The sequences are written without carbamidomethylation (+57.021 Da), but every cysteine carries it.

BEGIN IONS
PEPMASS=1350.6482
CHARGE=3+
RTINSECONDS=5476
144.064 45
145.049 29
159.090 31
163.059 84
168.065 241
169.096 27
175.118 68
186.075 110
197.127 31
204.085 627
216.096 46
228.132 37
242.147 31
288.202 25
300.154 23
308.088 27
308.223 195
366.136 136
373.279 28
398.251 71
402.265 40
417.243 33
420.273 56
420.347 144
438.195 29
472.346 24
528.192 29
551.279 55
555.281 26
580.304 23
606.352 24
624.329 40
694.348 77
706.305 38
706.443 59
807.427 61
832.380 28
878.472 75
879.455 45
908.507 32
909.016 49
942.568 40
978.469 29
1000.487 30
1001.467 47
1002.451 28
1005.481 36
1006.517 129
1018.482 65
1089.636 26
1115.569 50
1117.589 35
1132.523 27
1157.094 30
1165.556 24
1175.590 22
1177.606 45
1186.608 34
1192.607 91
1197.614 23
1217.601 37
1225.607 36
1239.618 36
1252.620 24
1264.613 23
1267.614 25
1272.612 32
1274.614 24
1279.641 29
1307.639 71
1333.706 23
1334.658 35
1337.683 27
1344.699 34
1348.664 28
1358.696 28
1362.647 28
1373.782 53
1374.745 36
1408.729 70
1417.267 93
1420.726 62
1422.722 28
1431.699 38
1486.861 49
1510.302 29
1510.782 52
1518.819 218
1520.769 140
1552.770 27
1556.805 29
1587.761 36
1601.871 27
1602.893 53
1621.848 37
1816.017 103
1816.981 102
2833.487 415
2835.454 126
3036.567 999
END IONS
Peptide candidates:
- GLEYNEVNVTLDLGQVFHVAYVLIK carrying about 1216 Da of N-glycan of unsettled composition: 90%
Interpreted peaks: 373.28 y3 +LIK, 472.35 y4 +V, 706.44 y6 +AY, 942.57 y8 +HV, 1089.64 y9 +F, 1373.78 y12 +GQV, 1486.86 y13 +L, 1816.02 y16 +TLD, 908.51 y16++, 300.15 b3 +GLE, 706.31 b6 +YNE, 1018.48 b9 +VNV, 144.06 HexNAc fragment, 168.07 HexNAc-2H2O, 186.08 HexNAc-H2O, 204.09 HexNAc, 366.14 HexHexNAc, 528.19 Hex2HexNAc, 1417.27 Y0++, 2833.49 Y0, 3036.57 Y1, 228.13 QV internal, 909.02 y16++ 13C

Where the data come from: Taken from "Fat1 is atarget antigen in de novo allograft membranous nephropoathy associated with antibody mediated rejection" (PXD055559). Sampled organism(s): Homo sapiens. Sample conditions: material: kidney allograft glomeruli (laser-microdissected, FFPE). Peptides were generated by digestion with trypsin. The peptides were measured on Q Exactive.